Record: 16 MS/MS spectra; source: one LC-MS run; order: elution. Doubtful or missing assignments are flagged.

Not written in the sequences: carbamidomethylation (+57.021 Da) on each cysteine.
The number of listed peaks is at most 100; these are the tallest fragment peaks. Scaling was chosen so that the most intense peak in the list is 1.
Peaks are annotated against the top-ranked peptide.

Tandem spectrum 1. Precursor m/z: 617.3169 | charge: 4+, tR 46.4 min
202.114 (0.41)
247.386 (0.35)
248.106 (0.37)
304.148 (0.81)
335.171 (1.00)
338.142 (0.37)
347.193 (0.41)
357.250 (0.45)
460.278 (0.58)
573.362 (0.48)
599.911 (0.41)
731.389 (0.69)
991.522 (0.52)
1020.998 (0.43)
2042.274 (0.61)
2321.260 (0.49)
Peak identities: y4 460.278; y5 573.362; y3 347.193; b3 338.142
Call: AEHSAGKPTAGTTDAGEAAK(ac)ILAEK
Certainty: tentative, 40%
Could also be: AEHSAGK(ac)PTAGTTDAGEAAKILAEK (speculative, 15%); none of these (tentative, 45%)
The peaks do not settle the modification site.

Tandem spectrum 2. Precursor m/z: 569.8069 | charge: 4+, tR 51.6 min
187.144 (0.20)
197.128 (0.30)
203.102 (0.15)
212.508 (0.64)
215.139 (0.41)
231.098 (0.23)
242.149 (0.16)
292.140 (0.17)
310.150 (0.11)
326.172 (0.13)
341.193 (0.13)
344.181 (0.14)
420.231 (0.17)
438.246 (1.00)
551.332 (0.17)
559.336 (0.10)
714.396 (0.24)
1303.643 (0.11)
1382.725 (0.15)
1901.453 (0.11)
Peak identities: y4 438.246; b2 215.139; b2-H2O 197.128; y6 714.396; int(TE) 231.098; a2 187.144; y5 551.332; int(PGH) 292.140; int(TE-CO) 203.102; b3 344.181; b3-H2O 326.172; y3 341.193
Call: LTEIINTQHENVK(ac)YLPGHK
Certainty: good, 90%

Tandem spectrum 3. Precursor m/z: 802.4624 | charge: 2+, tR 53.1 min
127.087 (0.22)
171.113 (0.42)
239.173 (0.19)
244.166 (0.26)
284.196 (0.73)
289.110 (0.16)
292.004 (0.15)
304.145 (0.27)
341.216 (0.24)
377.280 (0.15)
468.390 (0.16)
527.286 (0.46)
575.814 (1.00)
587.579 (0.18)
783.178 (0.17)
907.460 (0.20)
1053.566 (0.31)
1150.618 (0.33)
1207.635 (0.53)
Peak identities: y12++ 575.814; b3 284.196; y13 1207.635; y11++ 527.286; b2 171.113; y12 1150.618; y11 1053.566; y2 244.166
Call: AVLLGPPGAGK(ac)GTQAPK
Certainty: good, 85%
Could also be: none of these (speculative, 15%)

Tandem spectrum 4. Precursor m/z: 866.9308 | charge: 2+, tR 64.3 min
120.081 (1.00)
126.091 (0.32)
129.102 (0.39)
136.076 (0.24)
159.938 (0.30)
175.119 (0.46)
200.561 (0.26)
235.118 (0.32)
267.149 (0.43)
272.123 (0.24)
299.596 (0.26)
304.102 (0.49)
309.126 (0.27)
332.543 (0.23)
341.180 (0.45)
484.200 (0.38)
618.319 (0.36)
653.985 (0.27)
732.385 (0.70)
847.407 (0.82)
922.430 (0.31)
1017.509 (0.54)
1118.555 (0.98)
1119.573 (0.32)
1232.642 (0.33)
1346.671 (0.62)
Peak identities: y9 1118.555; y7 847.407; y6 732.385; y11 1346.671; y8 1017.509; y1 175.119; b5-H2O 484.200; Imm-K(ac)-NH3 126.091; int(GVD) 272.123
Call: ETGVDLTK(ac)DNMALQR
Certainty: good, 90%

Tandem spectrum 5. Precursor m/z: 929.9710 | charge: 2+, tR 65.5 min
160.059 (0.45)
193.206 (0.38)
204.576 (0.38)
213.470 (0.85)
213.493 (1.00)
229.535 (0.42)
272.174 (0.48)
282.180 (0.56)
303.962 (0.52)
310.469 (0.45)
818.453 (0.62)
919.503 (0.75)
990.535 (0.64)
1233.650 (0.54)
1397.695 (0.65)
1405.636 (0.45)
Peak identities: y8 919.503; y9 990.535; y7 818.453; b3-H2O 282.180; y2 272.174
Call: ISVYYNEATGGK(ac)YVPR
Certainty: good, 90%

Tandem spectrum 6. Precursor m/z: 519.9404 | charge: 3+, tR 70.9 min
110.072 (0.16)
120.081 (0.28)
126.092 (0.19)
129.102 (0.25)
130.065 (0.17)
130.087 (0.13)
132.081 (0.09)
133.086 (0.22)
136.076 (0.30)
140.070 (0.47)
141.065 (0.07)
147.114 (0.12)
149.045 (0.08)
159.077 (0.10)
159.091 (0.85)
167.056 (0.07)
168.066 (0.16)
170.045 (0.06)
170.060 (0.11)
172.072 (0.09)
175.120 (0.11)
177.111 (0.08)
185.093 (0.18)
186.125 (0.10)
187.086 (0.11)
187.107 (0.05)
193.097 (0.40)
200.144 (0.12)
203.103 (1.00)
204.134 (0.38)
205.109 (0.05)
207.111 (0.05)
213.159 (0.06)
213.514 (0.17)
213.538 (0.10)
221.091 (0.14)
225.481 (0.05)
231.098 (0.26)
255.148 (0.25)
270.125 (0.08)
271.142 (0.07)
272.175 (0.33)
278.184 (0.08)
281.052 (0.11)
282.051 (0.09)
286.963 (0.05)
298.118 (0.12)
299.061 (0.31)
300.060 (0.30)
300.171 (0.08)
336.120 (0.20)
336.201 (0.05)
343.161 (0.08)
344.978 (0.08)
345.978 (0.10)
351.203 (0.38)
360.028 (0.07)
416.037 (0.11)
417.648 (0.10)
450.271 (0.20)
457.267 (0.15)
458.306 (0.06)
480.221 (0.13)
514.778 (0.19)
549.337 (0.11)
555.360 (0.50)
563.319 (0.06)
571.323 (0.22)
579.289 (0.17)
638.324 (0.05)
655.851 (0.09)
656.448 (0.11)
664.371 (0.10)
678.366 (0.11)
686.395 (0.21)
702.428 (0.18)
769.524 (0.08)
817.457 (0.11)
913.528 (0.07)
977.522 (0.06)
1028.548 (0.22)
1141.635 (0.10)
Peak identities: a2 203.103; Imm-W 159.091; y2 204.134; y3 351.203; Imm-F 120.081; b2 231.098; y1-H2O 129.102; y10++ 571.323; y9 1028.548; y6 686.395; y4 450.271; Imm-K(ac)-NH3 126.092; y9++ 514.778; Imm-H 110.072; y8++ 457.267; int(DGK(ac)H) 480.221; y1-NH3 130.087; y1 147.114; y5 549.337; y2-H2O 186.125; y10 1141.635; y11++ 664.371; y11-NH3++ 655.851; int(DGK(ac)) 343.161; y8 913.528; int(HVV) 336.201; y2-NH3 187.107
Call: TEWLDGK(ac)HVVFGK
Certainty: firm, 99%

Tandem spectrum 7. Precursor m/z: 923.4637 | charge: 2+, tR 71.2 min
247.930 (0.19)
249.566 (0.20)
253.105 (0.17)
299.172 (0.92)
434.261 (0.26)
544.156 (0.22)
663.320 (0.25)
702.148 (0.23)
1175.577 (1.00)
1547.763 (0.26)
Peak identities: y11 1175.577; b3 299.172; y4 434.261; y14 1547.763
Call: AGK(ac)LCVPAMNVNDSVTK
Certainty: good, 85%
Could also be: none of these (speculative, 15%)

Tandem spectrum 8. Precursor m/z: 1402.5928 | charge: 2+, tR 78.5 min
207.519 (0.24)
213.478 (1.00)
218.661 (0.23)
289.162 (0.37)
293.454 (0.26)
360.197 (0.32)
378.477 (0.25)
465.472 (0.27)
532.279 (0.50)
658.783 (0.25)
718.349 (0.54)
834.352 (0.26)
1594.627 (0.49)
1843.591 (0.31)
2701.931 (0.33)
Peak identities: y8 718.349; y6 532.279; y3 289.162; y4 360.197
Call: IFCEDK(ac)QTFLQDCEDDGETAAGGR
Certainty: tentative, 60%
Could also be: none of these (tentative, 40%)

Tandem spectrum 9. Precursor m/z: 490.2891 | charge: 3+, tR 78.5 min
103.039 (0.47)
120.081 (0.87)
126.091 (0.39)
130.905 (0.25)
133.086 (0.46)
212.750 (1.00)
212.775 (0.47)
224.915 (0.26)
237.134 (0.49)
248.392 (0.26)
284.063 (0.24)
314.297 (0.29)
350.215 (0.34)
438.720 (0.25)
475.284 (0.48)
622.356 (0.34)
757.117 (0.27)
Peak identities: Imm-F 120.081; b2 237.134; y4 475.284; Imm-K(ac)-NH3 126.091; y5 622.356; b3 350.215
Call: VHLVGIDIFTGK(ac)K
Certainty: tentative, 55%
Could also be: VHLVGIDIFTGKK(ac) (speculative, 35%)
The peaks do not settle the modification site.

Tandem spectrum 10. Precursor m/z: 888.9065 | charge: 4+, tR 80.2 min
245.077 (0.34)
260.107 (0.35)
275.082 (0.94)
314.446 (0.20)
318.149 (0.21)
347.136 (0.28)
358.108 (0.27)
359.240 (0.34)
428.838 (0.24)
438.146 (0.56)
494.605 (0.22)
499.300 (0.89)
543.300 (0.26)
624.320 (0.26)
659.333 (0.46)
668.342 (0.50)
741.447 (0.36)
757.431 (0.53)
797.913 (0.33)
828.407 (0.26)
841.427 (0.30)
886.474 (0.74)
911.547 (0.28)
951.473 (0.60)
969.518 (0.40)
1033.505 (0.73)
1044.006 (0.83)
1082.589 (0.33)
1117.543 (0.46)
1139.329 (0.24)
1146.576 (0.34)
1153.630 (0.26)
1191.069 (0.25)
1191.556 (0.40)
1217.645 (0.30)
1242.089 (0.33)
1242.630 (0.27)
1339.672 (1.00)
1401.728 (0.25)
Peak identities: y4 499.300; y18++ 1044.006; y16++ 951.473; y19++ 1117.543; y6 741.447; b2 260.107; y13++ 797.913; y14++ 841.427; a3 347.136; y7 911.547; b3-NH3 358.108; y20++ 1191.069
Call: QMDETSFTMTFFGQGYSHGTCVEK(ac)NKPNIR
Certainty: fair, 80%
Could also be: QMDETSFTMTFFGQGYSHGTCVEKNK(ac)PNIR (speculative, 10%)
The peaks do not settle the modification site.

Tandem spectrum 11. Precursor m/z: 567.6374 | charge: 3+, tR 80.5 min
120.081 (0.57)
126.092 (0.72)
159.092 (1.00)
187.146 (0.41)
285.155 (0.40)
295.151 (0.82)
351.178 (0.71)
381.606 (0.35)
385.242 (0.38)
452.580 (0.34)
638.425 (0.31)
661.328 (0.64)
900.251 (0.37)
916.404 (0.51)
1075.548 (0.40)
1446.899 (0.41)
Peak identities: Imm-W 159.092; Imm-K(ac)-NH3 126.092; y6 661.328; a2 187.146; b3 385.242
Call: TIK(ac)LQIWDTAGQER
Certainty: tentative, 55%
Could also be: none of these (tentative, 45%)

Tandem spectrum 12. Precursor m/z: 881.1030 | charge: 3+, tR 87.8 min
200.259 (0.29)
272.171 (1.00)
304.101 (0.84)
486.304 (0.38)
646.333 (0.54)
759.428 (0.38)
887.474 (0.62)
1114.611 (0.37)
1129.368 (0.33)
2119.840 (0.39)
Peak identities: y2 272.171; y7 887.474; y5 646.333; y4 486.304; y6 759.428; y9 1114.611
Call: KLEFSPQTLCCYGK(ac)QLCTIPR
Certainty: good, 90%

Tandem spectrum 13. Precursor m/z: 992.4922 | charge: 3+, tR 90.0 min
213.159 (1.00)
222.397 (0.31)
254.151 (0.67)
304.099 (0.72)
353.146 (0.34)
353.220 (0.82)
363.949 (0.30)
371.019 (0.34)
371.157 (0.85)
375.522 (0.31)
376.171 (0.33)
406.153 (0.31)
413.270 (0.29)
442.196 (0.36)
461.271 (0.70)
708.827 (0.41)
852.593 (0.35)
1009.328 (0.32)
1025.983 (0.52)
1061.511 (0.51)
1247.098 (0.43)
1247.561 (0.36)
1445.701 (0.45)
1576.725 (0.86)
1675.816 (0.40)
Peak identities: b2 213.159; y13 1576.725; int(PSAD) 371.157; y4 461.271; y17++ 1025.983; y18++ 1061.511; y12 1445.701; y14 1675.816; int(PSADA) 442.196; int(PMF) 376.171; b4 413.270
Call: VIISAPSADAPMFVMGVNHEK(ac)YDNSLK
Certainty: good, 90%

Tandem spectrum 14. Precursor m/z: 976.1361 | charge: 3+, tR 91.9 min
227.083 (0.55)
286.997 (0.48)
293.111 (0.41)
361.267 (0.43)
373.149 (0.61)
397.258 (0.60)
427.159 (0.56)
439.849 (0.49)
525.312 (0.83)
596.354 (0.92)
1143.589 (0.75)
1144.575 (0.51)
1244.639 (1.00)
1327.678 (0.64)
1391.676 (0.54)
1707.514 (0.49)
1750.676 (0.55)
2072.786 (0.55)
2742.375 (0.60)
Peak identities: y11 1244.639; y6 596.354; y5 525.312; y10 1143.589; b3 373.149; y3 397.258; y12 1391.676
Call: WGEAGAEYVVESTGVFTTM(ox)EK(ac)AGAHLK
Certainty: good, 90%

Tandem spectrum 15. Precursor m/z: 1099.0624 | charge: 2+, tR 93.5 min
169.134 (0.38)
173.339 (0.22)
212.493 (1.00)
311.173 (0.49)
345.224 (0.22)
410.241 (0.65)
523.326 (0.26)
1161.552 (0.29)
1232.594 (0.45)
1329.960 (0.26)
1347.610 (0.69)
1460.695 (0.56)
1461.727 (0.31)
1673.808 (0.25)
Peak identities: y11 1347.610; int(VPVN) 410.241; y12 1460.695; int(PVN) 311.173; y10 1232.594; y9 1161.552; y14 1673.808; y3 345.224
Call: EVVPVNVLDAQEEMK(ac)EVAR
Certainty: good, 90%

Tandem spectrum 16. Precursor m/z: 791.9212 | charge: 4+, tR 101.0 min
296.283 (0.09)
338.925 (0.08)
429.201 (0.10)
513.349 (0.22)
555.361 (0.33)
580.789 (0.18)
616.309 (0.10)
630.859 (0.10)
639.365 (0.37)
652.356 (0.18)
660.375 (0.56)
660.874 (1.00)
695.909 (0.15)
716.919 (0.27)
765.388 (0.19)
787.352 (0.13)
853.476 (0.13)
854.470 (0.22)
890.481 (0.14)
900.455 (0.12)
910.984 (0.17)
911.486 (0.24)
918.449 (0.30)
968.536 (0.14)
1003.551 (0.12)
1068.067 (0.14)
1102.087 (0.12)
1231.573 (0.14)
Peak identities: y11++ 660.375; y4 555.361; b10 918.449; y12++ 716.919; y15++ 13C 911.486; b12++ 580.789; y15++ 910.984; b9-H2O 787.352; y14++ 853.476; b10-H2O 900.455; b13++ 616.309
Call: KDGSASGTTLLEALDCILPPTRPTDK(ac)PLR
Certainty: good, 90%

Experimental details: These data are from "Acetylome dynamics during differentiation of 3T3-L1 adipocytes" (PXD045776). This sample is of Mus musculus origin. Conditions of this sample: strain: 3T3-L1; material: differentiating adipocyte cells; extract: acetyl-lysine peptide immunoaffinity enrichment. enzyme=trypsin. The measurements were made on Q Exactive HF.